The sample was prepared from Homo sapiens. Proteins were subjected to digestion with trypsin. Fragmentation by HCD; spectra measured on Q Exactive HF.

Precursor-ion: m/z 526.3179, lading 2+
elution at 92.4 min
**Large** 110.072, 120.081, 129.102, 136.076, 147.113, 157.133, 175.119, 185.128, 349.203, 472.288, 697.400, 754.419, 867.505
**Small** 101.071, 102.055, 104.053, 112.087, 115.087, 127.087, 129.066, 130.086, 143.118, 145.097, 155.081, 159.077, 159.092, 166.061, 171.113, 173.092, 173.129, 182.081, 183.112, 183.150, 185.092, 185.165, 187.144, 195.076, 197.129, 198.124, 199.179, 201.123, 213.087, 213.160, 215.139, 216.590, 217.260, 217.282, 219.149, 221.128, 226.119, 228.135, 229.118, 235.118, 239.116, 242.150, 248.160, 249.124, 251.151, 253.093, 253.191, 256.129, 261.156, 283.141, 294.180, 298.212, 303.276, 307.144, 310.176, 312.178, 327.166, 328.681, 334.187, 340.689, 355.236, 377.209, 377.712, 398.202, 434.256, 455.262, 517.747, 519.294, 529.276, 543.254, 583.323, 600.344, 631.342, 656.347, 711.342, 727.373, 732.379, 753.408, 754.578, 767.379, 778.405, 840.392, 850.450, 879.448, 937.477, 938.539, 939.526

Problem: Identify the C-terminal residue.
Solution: That is arginine (R).

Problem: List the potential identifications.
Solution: LALGPQPSLR (confident)

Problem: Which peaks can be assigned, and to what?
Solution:
- imm Q, 101.071
- imm R-NH3, 112.087
- a2+, 157.133
- y1+, 175.119
- b2+, 185.128
- ALG internal, 242.150
- GPQ internal, 283.141
- b3+, 298.212
- y6-NH3++, 340.689
- y6++, 349.203
- b4+, 355.236
- y7++, 377.712
- y8++, 434.256
- y4-NH3+, 455.262
- y4+, 472.288
- y5-NH3+, 583.323
- y5+, 600.344
- y6+, 697.400
- y7+, 754.419
- y8+, 867.505
- y9+, 938.539

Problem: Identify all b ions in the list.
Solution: b2, b3 and b4.

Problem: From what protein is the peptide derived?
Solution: SH3 and multiple ankyrin repeat domains protein 1 (SHANK1, Q9Y566), residues 1039 to 1048.